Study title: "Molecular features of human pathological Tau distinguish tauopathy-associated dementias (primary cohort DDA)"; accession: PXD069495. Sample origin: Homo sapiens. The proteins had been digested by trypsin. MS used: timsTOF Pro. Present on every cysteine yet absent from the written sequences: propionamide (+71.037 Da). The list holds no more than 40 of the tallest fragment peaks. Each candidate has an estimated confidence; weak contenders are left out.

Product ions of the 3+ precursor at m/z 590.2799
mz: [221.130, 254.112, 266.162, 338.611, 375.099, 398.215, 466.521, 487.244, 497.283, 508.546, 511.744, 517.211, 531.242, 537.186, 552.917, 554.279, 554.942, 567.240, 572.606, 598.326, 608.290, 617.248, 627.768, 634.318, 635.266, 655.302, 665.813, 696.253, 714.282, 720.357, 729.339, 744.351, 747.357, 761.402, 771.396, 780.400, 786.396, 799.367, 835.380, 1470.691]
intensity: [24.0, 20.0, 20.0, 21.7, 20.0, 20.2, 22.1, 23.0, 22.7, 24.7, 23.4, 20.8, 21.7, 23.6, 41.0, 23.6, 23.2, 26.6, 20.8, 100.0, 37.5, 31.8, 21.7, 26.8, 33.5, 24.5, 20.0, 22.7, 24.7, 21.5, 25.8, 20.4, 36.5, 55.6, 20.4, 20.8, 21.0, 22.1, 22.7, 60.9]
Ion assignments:
398.215 → y3
497.283 → y4
598.326 → y5
761.402 → y6
511.744 → y8²⁺
747.357 → b6
266.162 → y2-H2O
729.339 → b6-H2O
Top candidate: LPCTFNSCYTVNHK
Reliability: 0.90
Mods: only the fixed ones; Mass error: +6.0 ppm; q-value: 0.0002; Taxon: Homo sapiens; Order not shown by the fragments: L1-N6, S7-C8, N12-K14